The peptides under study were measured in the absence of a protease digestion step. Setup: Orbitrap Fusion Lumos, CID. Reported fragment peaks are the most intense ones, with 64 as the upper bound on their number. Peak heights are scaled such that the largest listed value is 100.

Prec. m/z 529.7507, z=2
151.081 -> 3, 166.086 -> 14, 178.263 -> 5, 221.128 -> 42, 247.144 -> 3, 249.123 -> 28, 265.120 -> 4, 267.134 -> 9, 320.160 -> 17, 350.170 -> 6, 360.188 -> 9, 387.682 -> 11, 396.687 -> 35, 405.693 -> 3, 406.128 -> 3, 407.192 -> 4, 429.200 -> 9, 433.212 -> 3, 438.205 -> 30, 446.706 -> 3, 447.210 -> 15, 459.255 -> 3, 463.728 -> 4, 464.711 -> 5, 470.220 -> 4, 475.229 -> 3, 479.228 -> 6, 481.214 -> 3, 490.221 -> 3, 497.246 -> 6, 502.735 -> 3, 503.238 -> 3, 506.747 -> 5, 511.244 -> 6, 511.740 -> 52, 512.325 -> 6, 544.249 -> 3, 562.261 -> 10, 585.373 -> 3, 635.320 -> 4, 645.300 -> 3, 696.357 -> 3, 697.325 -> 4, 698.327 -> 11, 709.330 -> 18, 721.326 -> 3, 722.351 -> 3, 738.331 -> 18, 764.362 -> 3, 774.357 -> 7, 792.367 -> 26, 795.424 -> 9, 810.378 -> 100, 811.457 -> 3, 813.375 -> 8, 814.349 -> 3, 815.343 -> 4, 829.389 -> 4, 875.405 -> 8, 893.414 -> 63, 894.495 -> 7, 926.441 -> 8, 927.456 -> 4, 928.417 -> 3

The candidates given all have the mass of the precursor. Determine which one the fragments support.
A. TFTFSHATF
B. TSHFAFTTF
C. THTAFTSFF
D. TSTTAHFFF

A
Ion matches (b and y): 15 for A, 8 for B, 4 for C and 4 for D.

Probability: 0.99
Fragment ions:
810.38	y(7)
893.41	b(8)
221.13	a(2)
396.69	b(7)++
438.21	b(8)-H2O++
249.12	b(2)
792.37	b(7)
709.33	y(6)
320.16	y(3)-H2O
447.21	b(8)++
166.09	y(1)
387.68	b(7)-H2O++
562.26	y(5)
267.13	y(2)
875.41	b(8)-H2O
774.36	b(7)-H2O
350.17	b(3)
479.23	y(8)++
470.22	y(8)-H2O++
405.69	y(7)++
475.23	y(4)
544.25	y(5)-H2O
721.33	b(6)